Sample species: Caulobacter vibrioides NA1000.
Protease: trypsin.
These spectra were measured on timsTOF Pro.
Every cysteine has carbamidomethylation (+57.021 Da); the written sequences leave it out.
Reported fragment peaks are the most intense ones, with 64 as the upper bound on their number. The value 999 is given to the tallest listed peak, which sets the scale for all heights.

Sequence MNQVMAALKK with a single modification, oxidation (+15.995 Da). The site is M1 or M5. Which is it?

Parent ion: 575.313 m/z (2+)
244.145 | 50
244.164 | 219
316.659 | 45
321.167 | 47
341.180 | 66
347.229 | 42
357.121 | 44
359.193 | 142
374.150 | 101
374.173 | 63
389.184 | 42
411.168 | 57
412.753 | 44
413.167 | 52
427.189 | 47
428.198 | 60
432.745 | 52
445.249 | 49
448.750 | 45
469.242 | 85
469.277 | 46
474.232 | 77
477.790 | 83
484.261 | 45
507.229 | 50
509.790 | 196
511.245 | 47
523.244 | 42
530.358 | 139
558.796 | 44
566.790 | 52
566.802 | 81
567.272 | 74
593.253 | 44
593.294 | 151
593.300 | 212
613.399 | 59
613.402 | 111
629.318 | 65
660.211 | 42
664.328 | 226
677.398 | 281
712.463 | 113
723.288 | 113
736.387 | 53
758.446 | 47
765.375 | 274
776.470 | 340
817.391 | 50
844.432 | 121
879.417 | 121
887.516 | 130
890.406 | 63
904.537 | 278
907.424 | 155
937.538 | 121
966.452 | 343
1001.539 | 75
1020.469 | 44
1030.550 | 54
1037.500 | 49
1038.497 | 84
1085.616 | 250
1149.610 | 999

Localized to M5: MNQVM[Oxidation]AALKK. The site that agrees with y6+ at 677.398, y7+ at 776.470 and y8+ at 904.537 is M5 and not M1.

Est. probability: 0.99
Explained peaks:
357.121  b3-NH3+
374.150  b3+
389.184  int(VM[Oxidation]AA)
477.790  y9-CH4SO++
509.790  y9++
530.358  y5+
566.802  p-NH3++
613.402  y6-CH4SO+
677.398  y6+
776.470  y7+
887.516  y8-NH3+
904.537  y8+
1001.539  y9-NH3+
1149.610  p+
Probable co-eluting peptide: LASNTAAYDPK [z=2] - y2+ 244.164, y3+ 359.193, y5+ 593.294, y6+ 664.328, y7+ 765.375, y8+ 879.417, y9+ 966.452